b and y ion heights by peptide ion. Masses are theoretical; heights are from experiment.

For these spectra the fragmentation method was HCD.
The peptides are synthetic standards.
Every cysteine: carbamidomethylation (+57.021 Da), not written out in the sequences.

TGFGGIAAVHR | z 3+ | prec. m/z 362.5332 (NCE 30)
156.593/30 y2 2+
159.076/170 b2
175.119/270 y1
206.127/80 y3 2+
241.645/70 y4 2+
277.164/120 y5 2+
312.178/270 y2
362.217/100 y7 2+
390.727/110 y8 2+
411.246/340 y3
420.188/40 b5
464.262/50 y9 2+
482.283/599 y4
553.320/999 y5
666.405/100 y6
723.426/120 y7
780.448/430 y8

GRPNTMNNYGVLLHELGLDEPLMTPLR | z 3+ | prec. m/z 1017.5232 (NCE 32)
175.119/118 y1
214.130/106 b2
385.256/200 y3
425.226/35 b4
443.203/35 b8 2+
486.303/118 y4
524.735/59 b9 2+
553.246/200 b10 2+
602.780/282 b11 2+
617.344/71 y5
657.314/35 b6
659.322/212 b12 2+
715.864/71 b13 2+
730.428/35 y6
771.357/71 b7
784.394/517 b14 2+
810.924/341 y14 2+
827.481/646 y7
848.915/999 b15 2+
867.466/82 y15 2+
885.400/118 b8
905.457/341 b16 2+
924.008/47 y16 2+
933.968/259 b17 2+
956.523/529 y8
990.510/106 b18 2+
1002.053/24 y18 2+
1048.023/235 b19 2+
1071.550/376 y9
1105.484/259 b10
1112.544/165 b20 2+
1161.071/24 b21 2+
1184.634/188 y10
1197.628/35 y21 2+
1204.553/411 b11
1217.613/59 b22 2+
1241.656/799 y11
1317.637/364 b12
1354.740/658 y12
1419.220/35 y25 2+
1430.721/717 b13
1483.782/435 y13
1567.780/35 b14
1620.841/270 y14
1733.925/71 y15
1847.010/35 y16

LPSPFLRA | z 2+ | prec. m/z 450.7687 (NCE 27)
211.144/180 b2
246.156/20 y2
298.176/100 b3
302.184/490 y5 2+
345.700/110 y6 2+
359.240/40 y3
394.227/859 y7 2+
406.245/10 b7 2+
506.309/120 y4
603.361/999 y5
690.393/819 y6
787.446/370 y7

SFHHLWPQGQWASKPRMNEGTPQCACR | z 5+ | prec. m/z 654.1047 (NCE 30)
175.119/170 y1
235.108/30 b2
283.612/30 y4 2+
335.150/120 y2
372.167/210 b3
396.168/749 y6 2+
404.698/290 b6 2+
406.187/350 y3
453.224/50 b7 2+
509.226/230 b4
517.254/130 b8 2+
566.217/999 y4
609.794/120 b10 2+
622.310/589 b5
692.344/70 b17 3+
694.276/290 y5
702.833/60 b11 2+
730.359/30 b18 3+
738.352/80 b12 2+
740.316/40 y12 2+
745.339/140 y19 3+
781.868/40 b13 2+
788.025/40 y20 3+
788.843/230 y13 2+
791.329/450 y6
808.389/500 b6
820.376/569 y21 3+
826.062/170 b21 3+
852.890/30 y14 2+
894.442/40 b15 2+
896.406/190 y15 2+
931.925/130 y16 2+
1024.964/110 y17 2+
1117.504/100 y19 2+

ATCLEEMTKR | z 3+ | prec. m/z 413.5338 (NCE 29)
173.092/220 b2
175.119/270 y1
202.634/20 y3 2+
268.155/90 y4 2+
303.214/90 y2
332.676/80 y5 2+
397.197/210 y6 2+
404.262/250 y3
453.739/410 y7 2+
533.755/569 y8 2+
535.302/360 y4
584.278/130 y9 2+
664.345/539 y5
793.387/999 y6
906.471/270 y7

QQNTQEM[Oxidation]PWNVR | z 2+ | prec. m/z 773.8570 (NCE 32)
175.119/180 y1
257.124/130 b2
274.187/130 y2
371.167/30 b3
388.230/200 y3
409.703/10 y6 2+
472.215/20 b4
574.310/60 y4
671.362/999 y5
729.316/20 b6
818.398/250 y6
947.440/260 y7
1075.499/120 y8
1176.547/100 y9
1290.590/160 y10

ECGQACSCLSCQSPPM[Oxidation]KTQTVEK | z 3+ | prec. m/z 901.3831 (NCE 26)
276.155/72 y2
290.081/185 b2
375.224/51 y3
475.161/82 b4
476.271/41 y4
546.198/93 b5
587.810/412 y10 2+
631.326/134 y11 2+
775.371/144 y13 2+
818.887/350 y14 2+
875.429/165 y15 2+
955.444/237 y16 2+
998.960/700 y17 2+
1078.976/999 y18 2+
1114.494/999 y19 2+
1174.614/144 y10
1178.524/93 y20 2+
1207.034/515 y21 2+
1261.646/41 y11

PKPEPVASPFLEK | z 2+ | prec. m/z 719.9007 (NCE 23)
226.155/120 b2
452.250/20 b4
494.279/40 y9 2+
607.327/140 y11 2+
671.374/20 y12 2+
719.409/90 b7
720.393/999 y6
987.551/60 y9
1213.646/160 y11

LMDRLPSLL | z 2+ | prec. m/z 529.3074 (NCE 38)
132.102/569 y1
245.132/50 b2
245.186/210 y2
407.218/50 b7 2+
429.271/100 y4
516.260/410 b4
629.344/210 b5
698.456/80 y6
813.429/999 b7
926.513/170 b8
944.523/360 y8

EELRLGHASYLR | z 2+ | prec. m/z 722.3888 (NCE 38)
175.119/999 y1
259.092/190 b2
288.203/80 y2
373.701/100 y6 2+
418.225/80 b7 2+
453.743/110 b8 2+
497.259/180 b9 2+
528.278/170 b4
538.298/80 y4
593.346/639 y10 2+
609.336/190 y5
657.867/120 y11 2+
698.383/60 b6
746.394/130 y6
803.416/310 y7
835.442/60 b7
916.500/230 y8
993.511/60 b9
1156.575/120 b10
1269.659/80 b11

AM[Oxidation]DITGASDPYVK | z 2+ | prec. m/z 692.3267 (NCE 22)
147.113/90 y1
219.080/320 b2
246.181/30 y2
334.107/440 b3
447.191/400 b4
506.297/370 y4
548.238/230 b5
605.260/40 b6
621.324/70 y5
656.808/60 y12 2+
676.297/110 b7
708.356/190 y6
763.329/30 b8
779.393/110 y7
836.415/559 y8
878.356/90 b9
937.463/999 y9
1050.547/130 y10
1165.573/390 y11
1237.541/50 b12

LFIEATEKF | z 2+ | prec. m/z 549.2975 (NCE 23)
166.086/130 y1
261.160/839 b2
294.181/60 y2
374.244/130 b3
419.221/170 y7 2+
423.224/30 y3
466.758/80 b8 2+
492.755/60 y8 2+
503.286/80 b4
524.271/100 y4
574.324/50 b5
595.309/200 y5
675.371/20 b6
724.351/410 y6
804.414/60 b7
837.435/999 y7
932.509/60 b8
984.504/140 y8